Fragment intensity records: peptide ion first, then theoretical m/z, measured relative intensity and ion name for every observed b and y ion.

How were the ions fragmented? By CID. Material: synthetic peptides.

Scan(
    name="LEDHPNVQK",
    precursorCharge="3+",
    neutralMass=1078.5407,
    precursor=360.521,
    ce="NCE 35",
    ms2={
    138.089: (1, "y2++"),
    147.113: (2, "y1"),
    243.134: (17, "b2"),
    248.114: (3, "b4++"),
    275.171: (1, "y2"),
    293.171: (53, "y5++"),
    296.640: (1, "b5++"),
    353.661: (1, "b6++"),
    374.240: (1, "y3"),
    403.196: (1, "b7++"),
    419.214: (100, "y7++"),
    467.225: (8, "b8++"),
    483.736: (58, "y8++"),
    488.283: (2, "y4"),
    495.220: (14, "b4"),
    585.336: (11, "y5"),
    706.315: (1, "b6"),
    805.384: (1, "b7")
}
)

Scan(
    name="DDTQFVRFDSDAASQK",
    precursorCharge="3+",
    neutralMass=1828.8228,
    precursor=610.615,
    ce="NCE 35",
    ms2={
    217.124: (1, "y4++"),
    231.061: (8, "b2"),
    275.171: (2, "y2"),
    310.156: (1, "y6++"),
    332.109: (10, "b3"),
    353.672: (3, "y7++"),
    362.203: (13, "y3"),
    411.185: (1, "y8++"),
    431.706: (15, "b7++"),
    433.241: (17, "y4"),
    460.167: (9, "b4"),
    484.720: (4, "y9++"),
    504.278: (20, "y5"),
    505.241: (11, "b8++"),
    562.754: (100, "b9++"),
    562.770: (100, "y10++"),
    612.304: (3, "y11++"),
    619.305: (19, "y6"),
    663.784: (11, "b11++"),
    685.839: (87, "y12++"),
    699.302: (30, "b12++"),
    706.304: (73, "b6"),
    706.337: (73, "y7"),
    734.821: (13, "b13++"),
    749.868: (69, "y13++"),
    778.337: (4, "b14++"),
    800.392: (85, "y14++"),
    821.364: (12, "y8"),
    842.366: (10, "b15++"),
    857.905: (2, "y15++"),
    862.405: (12, "b7"),
    968.432: (11, "y9"),
    1009.474: (1, "b8"),
    1124.501: (2, "b9"),
    1124.533: (2, "y10"),
    1211.533: (1, "b10"),
    1326.560: (1, "b11"),
    1370.670: (1, "y12"),
    1468.634: (1, "b13")
}
)

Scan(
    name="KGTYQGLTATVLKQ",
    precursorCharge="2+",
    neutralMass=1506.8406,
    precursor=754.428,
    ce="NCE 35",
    ms2={
    275.171: (11, "y2"),
    287.171: (1, "b3"),
    388.255: (9, "y3"),
    425.227: (1, "b8++"),
    437.274: (1, "y8++"),
    450.235: (2, "b4"),
    460.745: (1, "b9++"),
    487.324: (4, "y4"),
    511.269: (4, "b10++"),
    529.814: (1, "y10++"),
    560.803: (5, "b11++"),
    578.293: (3, "b5"),
    588.372: (5, "y5"),
    611.346: (1, "y11++"),
    617.346: (3, "b12++"),
    635.315: (2, "b6"),
    659.409: (4, "y6"),
    681.393: (9, "b13++"),
    690.380: (17, "y13++"),
    748.399: (2, "b7"),
    760.456: (1, "y7"),
    849.446: (7, "b8"),
    873.540: (2, "y8"),
    920.484: (9, "b9"),
    930.562: (9, "y9"),
    1021.531: (14, "b10"),
    1058.620: (3, "y10"),
    1120.600: (63, "b11"),
    1221.684: (2, "y11"),
    1233.684: (100, "b12"),
    1322.731: (1, "y12"),
    1361.779: (18, "b13"),
    1379.753: (7, "y13")
}
)

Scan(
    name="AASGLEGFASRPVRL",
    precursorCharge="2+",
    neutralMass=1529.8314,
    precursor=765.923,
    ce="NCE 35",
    ms2={
    230.114: (1, "b3"),
    287.135: (1, "b4"),
    288.203: (2, "y2"),
    387.271: (2, "y3"),
    400.219: (5, "b5"),
    473.285: (3, "y8++"),
    484.324: (40, "y4"),
    501.796: (100, "y9++"),
    524.265: (1, "b11++"),
    529.262: (5, "b6"),
    566.317: (4, "y10++"),
    586.283: (3, "b7"),
    622.325: (5, "b13++"),
    622.859: (5, "y11++"),
    640.425: (3, "y5"),
    651.370: (20, "y12++"),
    694.886: (14, "y13++"),
    700.376: (51, "b14++"),
    727.457: (3, "y6"),
    730.404: (5, "y14++"),
    733.352: (14, "b8"),
    798.494: (3, "y7"),
    804.389: (3, "b9"),
    891.421: (2, "b10"),
    945.563: (2, "y8"),
    1002.584: (10, "y9"),
    1047.522: (34, "b11"),
    1131.627: (2, "y10"),
    1144.575: (1, "b12"),
    1243.643: (9, "b13"),
    1244.711: (6, "y11"),
    1301.732: (1, "y12"),
    1388.765: (1, "y13")
}
)

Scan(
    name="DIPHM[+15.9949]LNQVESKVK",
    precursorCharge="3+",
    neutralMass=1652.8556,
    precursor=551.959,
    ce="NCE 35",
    ms2={
    229.118: (4, "b2"),
    231.158: (1, "y4++"),
    232.119: (1, "b4++"),
    246.181: (1, "y2"),
    295.679: (1, "y5++"),
    305.636: (1, "b5++"),
    326.171: (1, "b3"),
    345.213: (1, "y6++"),
    362.178: (1, "b6++"),
    374.276: (1, "y3"),
    409.243: (1, "y7++"),
    419.200: (1, "b7++"),
    461.308: (2, "y4"),
    463.230: (1, "b4"),
    466.264: (1, "y8++"),
    483.229: (5, "b8++"),
    522.806: (1, "y9++"),
    532.763: (7, "b9++"),
    590.351: (9, "y5"),
    596.324: (2, "y10++"),
    597.285: (1, "b10++"),
    610.265: (1, "b5"),
    640.801: (2, "b11++"),
    664.853: (4, "y11++"),
    689.419: (4, "y6"),
    704.848: (7, "b12++"),
    713.380: (100, "y12++"),
    723.349: (1, "b6"),
    754.382: (3, "b13++"),
    769.922: (1, "y13++"),
    817.478: (1, "y7"),
    837.392: (1, "b7"),
    931.521: (1, "y8"),
    965.451: (1, "b8"),
    1044.605: (1, "y9"),
    1064.519: (1, "b9"),
    1191.640: (1, "y10"),
    1193.562: (1, "b10"),
    1280.594: (1, "b11"),
    1408.689: (1, "b12")
}
)